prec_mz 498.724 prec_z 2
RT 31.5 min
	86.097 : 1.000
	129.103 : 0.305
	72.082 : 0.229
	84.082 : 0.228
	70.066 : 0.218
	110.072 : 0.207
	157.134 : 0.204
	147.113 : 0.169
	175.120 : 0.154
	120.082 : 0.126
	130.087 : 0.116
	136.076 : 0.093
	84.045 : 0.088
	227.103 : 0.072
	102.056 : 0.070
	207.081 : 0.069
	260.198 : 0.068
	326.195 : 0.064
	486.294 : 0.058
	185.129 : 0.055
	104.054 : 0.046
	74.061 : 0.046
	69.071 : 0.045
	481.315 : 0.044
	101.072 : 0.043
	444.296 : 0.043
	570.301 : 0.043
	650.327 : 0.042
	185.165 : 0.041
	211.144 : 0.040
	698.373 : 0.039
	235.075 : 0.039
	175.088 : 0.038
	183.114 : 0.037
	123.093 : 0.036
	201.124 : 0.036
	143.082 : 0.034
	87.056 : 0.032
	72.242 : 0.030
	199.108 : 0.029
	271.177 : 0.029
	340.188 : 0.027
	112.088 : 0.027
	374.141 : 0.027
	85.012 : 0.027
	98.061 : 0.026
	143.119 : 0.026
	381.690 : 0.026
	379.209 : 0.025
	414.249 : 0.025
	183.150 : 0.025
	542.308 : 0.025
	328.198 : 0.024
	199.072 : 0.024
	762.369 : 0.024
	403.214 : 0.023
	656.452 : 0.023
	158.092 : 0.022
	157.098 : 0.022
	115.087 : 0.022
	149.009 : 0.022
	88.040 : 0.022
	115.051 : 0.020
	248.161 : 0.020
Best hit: M[Oxidation]SPEM[Oxidation]IEK
Match probability: 85%
Monoisotopic mass: 995.4304 Da | Backbone bonds with an ion: 2 of 7 | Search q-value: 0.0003 | Observed mass: 995.433 Da
Annotated peaks: 86.097 Imm-L/I | 129.103 y1-H2O | 84.082 Imm-K-NH3 | 70.066 Imm-P | 147.113 y1 | 130.087 y1-NH3 | 84.045 Imm-E-H2O | 102.056 Imm-E | 207.081 a2 | 104.054 Imm-M | 698.373 y6-CH4SO | 235.075 b2 | 374.141 int. PEM[Oxidation] | 381.690 y6^2 | 762.369 y6

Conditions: The study covers Candidatus Kuenenia stuttgartensis and Candidatus Brocadia sapporoensis. Conditions of this sample: material: enrichment culture biomass. Protein cleavage by trypsin. Precursors were fragmented using HCD; instrument: Q Exactive.